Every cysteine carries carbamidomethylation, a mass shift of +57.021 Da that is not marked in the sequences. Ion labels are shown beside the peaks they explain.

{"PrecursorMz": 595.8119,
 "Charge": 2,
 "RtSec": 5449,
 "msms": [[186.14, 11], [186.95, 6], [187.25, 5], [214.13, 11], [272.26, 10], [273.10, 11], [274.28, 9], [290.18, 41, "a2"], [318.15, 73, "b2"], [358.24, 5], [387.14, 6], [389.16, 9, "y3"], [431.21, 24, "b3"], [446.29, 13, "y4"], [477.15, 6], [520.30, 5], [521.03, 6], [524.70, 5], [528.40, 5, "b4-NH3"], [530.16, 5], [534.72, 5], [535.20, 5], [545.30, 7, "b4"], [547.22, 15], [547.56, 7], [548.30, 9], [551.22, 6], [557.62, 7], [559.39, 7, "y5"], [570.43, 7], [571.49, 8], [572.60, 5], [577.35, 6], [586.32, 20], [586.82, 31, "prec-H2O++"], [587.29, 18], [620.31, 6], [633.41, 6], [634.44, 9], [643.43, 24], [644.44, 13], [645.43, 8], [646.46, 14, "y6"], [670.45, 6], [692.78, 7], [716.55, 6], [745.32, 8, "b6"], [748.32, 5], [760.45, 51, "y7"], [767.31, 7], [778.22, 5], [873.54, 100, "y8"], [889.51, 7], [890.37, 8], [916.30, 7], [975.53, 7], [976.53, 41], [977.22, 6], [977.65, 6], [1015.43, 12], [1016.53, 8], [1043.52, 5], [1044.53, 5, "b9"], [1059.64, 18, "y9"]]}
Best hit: MWINSLGIEK
Match confidence: secure, 99%
Elemental formula: C54H87N13O15S; Precursor error: -6.1 ppm; Share of listed intensity explained: 49%; Backbone bonds with an ion: 8 of 9; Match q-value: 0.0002; Protein match: Fimbrin (AB1Y20_004767, A0AB34IXE3); Observed mass: 1189.609 Da; Order not shown by the fragments: I8-E9

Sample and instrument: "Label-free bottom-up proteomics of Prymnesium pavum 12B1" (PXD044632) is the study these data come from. The sample was sourced from Prymnesium parvum. Recorded for this sample: strain: 12B1; material: lyophilized cell pellet; extract: tryptic peptides (urea/SDS lysate). Digestion of the proteins employed trypsin. MS/MS on Orbitrap Fusion, fragmentation by CID. Low-resolution MS/MS; allow 0.5 m/z on fragment masses.